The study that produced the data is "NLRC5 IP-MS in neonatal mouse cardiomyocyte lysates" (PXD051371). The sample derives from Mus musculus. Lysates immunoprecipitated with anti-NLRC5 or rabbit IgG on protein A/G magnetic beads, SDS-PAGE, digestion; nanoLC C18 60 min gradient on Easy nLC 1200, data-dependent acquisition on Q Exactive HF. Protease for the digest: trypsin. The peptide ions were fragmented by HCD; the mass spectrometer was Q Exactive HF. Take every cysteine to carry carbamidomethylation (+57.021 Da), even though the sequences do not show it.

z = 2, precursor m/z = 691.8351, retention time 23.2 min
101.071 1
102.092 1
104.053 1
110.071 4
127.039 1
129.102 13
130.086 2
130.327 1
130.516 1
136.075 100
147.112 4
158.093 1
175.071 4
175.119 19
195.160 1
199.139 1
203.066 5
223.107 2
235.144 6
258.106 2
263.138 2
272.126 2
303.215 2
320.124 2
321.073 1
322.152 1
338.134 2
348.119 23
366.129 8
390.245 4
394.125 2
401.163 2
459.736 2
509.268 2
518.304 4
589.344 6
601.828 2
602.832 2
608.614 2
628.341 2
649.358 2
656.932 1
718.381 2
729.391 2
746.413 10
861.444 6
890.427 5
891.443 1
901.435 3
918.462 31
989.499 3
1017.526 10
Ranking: {"DSYVGDEARSKR": "99%"}
Modifications: none | Elemental formula: C56H91N19O22 | Monoisotopic mass: 1381.6586 Da | Intensity explained: 76% | Cleavages seen: 8 of 11 | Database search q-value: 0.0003 | Taxon: Mus musculus | Order taken from the database: D1-S2, E7-R9
Assignments: Y immonium = 136.08; y1-NH3 = 158.09; a2 = 175.07; y1 = 175.12; b2 = 203.07; internal YV-CO = 235.14; internal YV = 263.14; y2 = 303.22; a3 = 338.13; b3-H2O = 348.12; b3 = 366.13; y3 = 390.25; internal VGDE = 401.16; y8++ = 459.74; y9++ = 509.27; y6-NH3 = 729.39; y6 = 746.41; y7 = 861.44; y8-NH3 = 901.44; y8 = 918.46; y9 = 1017.53